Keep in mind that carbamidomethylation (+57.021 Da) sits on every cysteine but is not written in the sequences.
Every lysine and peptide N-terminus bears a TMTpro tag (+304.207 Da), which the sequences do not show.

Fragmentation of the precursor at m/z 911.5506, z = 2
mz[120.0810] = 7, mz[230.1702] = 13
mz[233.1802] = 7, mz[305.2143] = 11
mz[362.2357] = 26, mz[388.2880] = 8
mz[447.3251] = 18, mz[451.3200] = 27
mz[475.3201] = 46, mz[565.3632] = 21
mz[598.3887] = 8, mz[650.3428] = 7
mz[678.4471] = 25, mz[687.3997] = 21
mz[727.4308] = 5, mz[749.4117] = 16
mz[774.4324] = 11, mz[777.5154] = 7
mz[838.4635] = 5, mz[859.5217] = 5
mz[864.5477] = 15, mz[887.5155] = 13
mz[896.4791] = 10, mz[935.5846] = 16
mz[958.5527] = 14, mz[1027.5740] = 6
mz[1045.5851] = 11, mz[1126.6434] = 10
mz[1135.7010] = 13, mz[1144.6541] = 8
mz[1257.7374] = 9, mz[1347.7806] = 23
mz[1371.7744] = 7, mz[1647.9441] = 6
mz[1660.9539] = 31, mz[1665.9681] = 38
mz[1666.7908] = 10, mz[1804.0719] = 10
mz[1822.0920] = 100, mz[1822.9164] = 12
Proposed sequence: GLPDSIASVLNK
Confidence in the match: confident, 99%
Chemical formula: C69[13C]14H142N16[15N]4O24
Precursor error: +0.5 ppm
Explained intensity: 71%
Cleavages seen: 10 of 11
Taxon: Python bivittatus
Order not fixed by the main ion series: P3-D4
Explained peaks: 1822.09 = precursor; 475.32 = b2; 451.32 = y1; 362.24 = b1; 678.45 = y3; 1347.78 = y10; 687.40 = b4; 565.36 = y2; 447.33 = a2; 935.58 = y6; 864.55 = y5; 958.55 = b7; 1135.70 = y8; 887.52 = b6; 305.21 = intact tag; 1045.59 = b8; 774.43 = b5; 1126.64 = b9-H2O; 1257.74 = b10; 1144.65 = b9; 777.52 = y4; 1371.77 = b11; 1027.57 = b8-H2O; 859.52 = a6

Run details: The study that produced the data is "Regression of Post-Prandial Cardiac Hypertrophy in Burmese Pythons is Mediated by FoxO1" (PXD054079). Organism of origin: Python bivittatus. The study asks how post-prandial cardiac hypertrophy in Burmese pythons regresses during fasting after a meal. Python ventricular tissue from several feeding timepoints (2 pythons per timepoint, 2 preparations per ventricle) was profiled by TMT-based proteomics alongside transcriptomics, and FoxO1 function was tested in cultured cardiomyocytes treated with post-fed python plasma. Sample details: material: heart ventricle tissue; mixed: pooled feeding timepoints (TMT multiplex). enzyme=trypsin. The peptides were measured on Q Exactive HF-X. Fragment peaks have been charge-reduced to 1+ wherever their charge could be determined.